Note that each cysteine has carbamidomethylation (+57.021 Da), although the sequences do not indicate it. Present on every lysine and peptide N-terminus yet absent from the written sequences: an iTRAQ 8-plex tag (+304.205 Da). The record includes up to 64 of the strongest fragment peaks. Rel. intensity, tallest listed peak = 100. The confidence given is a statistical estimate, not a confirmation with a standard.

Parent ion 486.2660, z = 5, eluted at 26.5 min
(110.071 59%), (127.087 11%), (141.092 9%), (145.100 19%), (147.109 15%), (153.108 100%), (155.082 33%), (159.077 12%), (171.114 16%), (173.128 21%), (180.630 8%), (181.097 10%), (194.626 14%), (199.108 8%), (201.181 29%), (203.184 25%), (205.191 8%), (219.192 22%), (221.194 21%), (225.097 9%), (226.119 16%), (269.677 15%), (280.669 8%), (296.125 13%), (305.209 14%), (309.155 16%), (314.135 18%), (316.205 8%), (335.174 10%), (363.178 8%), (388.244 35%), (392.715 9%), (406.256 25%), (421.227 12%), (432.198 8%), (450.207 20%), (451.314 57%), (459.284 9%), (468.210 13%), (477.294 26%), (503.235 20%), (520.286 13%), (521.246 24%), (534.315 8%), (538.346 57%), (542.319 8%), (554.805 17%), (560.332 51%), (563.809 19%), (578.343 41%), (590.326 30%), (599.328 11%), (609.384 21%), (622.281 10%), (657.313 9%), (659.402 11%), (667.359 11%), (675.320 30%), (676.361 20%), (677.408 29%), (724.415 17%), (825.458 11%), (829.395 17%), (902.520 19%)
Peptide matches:
#1 TATVPQHSAPGPGPTDASK [99%]
Molecular formula: C91[13C]14H171N29[15N]2O34 | Error: -3.2 ppm | Share of listed intensity explained: 60% | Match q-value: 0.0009 | Source protein: Filamin A (FLNA, A0A452E7C9) | Residues: 2541-2559
Peak labels:
110.071  imm H
127.087  PG-CO internal
155.082  PG internal
159.077  SA internal
171.114  PT-CO internal
181.097  PT-H2O internal
199.108  PT internal
225.097  HS internal
226.119  PQ internal
269.677  y2 2+
305.209  whole tag
309.155  PGPG internal
314.135  PTD internal
406.256  b1
450.207  PQHS internal
451.314  y1
459.284  b2-H2O
477.294  b2
520.286  b7 2+
521.246  PQHSA internal
538.346  y2
554.805  b8-H2O 2+
560.332  b3-H2O
563.809  b8 2+
578.343  b3
590.326  b9-H2O 2+
599.328  b9 2+
609.384  y3
659.402  b4-H2O
667.359  b11-H2O 2+
676.361  b11 2+
677.408  b4
724.415  y4
825.458  y5
902.520  b6

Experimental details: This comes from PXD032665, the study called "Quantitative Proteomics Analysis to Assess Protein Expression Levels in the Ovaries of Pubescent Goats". Organism of origin: Capra hircus. Recorded for this sample: strain: Anhui white goat; material: ovary; itraq mix: prepubertal and pubertal ovaries. Digestion of the proteins employed trypsin. Mass spectrometer: Q Exactive HF.